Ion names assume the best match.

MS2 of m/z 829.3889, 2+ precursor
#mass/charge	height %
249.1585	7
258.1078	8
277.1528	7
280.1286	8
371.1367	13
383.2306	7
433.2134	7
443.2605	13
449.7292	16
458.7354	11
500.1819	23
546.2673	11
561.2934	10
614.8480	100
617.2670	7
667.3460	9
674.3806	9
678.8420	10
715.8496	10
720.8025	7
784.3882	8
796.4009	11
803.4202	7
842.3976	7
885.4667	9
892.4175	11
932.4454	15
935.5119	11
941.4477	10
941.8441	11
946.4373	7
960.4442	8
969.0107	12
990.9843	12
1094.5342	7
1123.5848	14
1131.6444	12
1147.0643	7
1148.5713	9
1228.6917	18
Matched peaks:
| m/z | ion |
|---|---|
| 561.2934 | y5 |
| 674.3806 | y6 |
| 678.8420 | y12 2+ |
| 803.4202 | y7 |
| 885.4667 | y8-NH3 |
What it could be:
1. DEGPPEMVEISDAIR (0.90)
Matched intensity: 9%
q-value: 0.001

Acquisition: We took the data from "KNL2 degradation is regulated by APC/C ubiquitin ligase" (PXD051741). Species of origin: Arabidopsis thaliana. Experimental condition: extract: IgG bead affinity purification, in-gel tryptic digest. The peptides result from digestion with trypsin. Mass spectrometer used: maXis.